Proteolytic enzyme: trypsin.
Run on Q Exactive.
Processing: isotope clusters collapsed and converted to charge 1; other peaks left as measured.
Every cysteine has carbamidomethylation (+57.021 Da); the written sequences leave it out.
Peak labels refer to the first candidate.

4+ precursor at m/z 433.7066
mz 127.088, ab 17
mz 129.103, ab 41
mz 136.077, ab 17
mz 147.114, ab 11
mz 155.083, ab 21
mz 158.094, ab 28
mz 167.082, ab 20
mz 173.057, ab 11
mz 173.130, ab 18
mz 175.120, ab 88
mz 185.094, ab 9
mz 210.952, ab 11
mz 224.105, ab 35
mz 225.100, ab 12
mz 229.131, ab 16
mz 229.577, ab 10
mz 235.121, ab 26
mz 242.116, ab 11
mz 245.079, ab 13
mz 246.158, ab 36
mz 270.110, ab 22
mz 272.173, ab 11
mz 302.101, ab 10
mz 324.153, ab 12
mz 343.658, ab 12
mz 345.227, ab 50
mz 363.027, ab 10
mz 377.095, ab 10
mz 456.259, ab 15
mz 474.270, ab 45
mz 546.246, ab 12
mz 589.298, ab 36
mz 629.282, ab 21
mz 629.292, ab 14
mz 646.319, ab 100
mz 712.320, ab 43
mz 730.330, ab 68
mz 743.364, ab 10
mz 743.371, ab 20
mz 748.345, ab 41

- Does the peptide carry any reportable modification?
  No, nothing to report.

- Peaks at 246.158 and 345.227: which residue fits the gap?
  The step is 99.069; valine (V) has residue mass 99.068 and matches it.

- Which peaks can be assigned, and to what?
  175.120 [y1], 246.158 [y2], 345.227 [y3], 474.270 [y4], 589.298 [y5], 646.319 [y6], 743.371 [y7], 235.121 [b2], 546.246 [b5], 324.153 [b6++], 748.345 [b7], 158.094 [y1-NH3], 229.131 [y2-NH3], 456.259 [y4-H2O], 629.292 [y6-NH3], 629.282 [b6-H2O], 730.330 [b7-H2O], 127.088 [GP-CO internal], 155.083 [GP internal], 167.082 [PS-H2O internal], 173.057 [GD internal], 185.094 [PS internal], 224.105 [PSG-H2O internal], 225.100 [SH internal], 242.116 [PSG internal], 245.079 [DE internal], 270.110 [PGD internal], 302.101 [GDE internal]

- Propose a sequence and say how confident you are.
  1) HPSHSTTPSGPGDEVAR [99%]

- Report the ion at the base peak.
  m/z 646.319 is y6: the last 6 residues (GDEVAR), charge 1+.

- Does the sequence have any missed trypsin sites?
  None were missed.

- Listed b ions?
  b2, b5, b6 and b7.

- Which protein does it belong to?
  Arfaptin-2 (ARFIP2, P53365), residues 70 to 86.